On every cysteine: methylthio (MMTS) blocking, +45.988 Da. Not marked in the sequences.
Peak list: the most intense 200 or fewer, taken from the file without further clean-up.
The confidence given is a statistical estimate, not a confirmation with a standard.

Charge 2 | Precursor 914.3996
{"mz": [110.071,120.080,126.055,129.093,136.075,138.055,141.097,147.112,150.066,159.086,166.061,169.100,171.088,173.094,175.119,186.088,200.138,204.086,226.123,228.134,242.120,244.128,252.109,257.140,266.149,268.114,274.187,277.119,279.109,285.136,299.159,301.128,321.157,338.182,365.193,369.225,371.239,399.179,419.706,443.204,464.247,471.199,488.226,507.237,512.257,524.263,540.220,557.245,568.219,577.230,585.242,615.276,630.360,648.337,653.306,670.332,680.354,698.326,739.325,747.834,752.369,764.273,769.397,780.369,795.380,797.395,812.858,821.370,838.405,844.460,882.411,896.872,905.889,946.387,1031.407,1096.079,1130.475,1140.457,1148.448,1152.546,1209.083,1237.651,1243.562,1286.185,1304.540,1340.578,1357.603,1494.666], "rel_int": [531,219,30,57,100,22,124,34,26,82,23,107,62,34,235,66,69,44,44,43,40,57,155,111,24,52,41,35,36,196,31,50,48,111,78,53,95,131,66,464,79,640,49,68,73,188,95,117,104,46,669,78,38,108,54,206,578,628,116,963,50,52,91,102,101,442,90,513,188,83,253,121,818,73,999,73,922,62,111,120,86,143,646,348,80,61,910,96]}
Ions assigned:
110.07: H immonium
120.08: F immonium
136.08: Y immonium
175.12: y1
200.14: int. NL-CO
228.13: int. NL
252.11: int. HN
257.14: int. FH-CO
277.12: int. EF
285.14: int. FH
321.16: y2-NH3
338.18: y2
365.19: int. HNL
399.18: int. FHN
443.20: a4
471.20: b4
507.24: y3-NH3
524.26: y3
557.25: a5
568.22: b5-NH3
585.24: b5
670.33: a6
680.35: y5
698.33: b6
739.33: y12-NH3++
747.83: y12++
769.40: a7
780.37: b7-NH3
795.38: y6
797.40: b7
812.86: y13-NH3++
821.37: y13++
882.41: y7
905.89: precursor-NH3++
946.39: b8
1031.41: y8
1130.48: y9
1148.45: b10
1243.56: y10
1304.54: b12
1340.58: y11-NH3
1357.60: y11
1494.67: y12
Ranking: {"GEFHNLVCSDGVWYR": "99%"}
PTMs: only the fixed ones; Calculated mass: 1826.7869 Da; Matched intensity: 80%; Cleavages seen: 12 of 14; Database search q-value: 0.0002; Protein match: Sushi domain-containing protein (HPBE_LOCUS14078, A0A183FZB9); Protein positions: 63-77; Observed mass: 1826.785 Da; Peptide ends: one end was not made by the enzyme; Order not shown by the fragments: G1-E2, G11-V12

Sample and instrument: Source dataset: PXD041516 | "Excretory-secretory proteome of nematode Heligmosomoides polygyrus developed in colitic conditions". The sample was taken from Heligmosomoides polygyrus bakeri. Recorded for this sample: material: excretory-secretory products; time: L4 stage (6 days post infection). Digestion protease: trypsin. The spectra were recorded on LTQ Orbitrap Elite.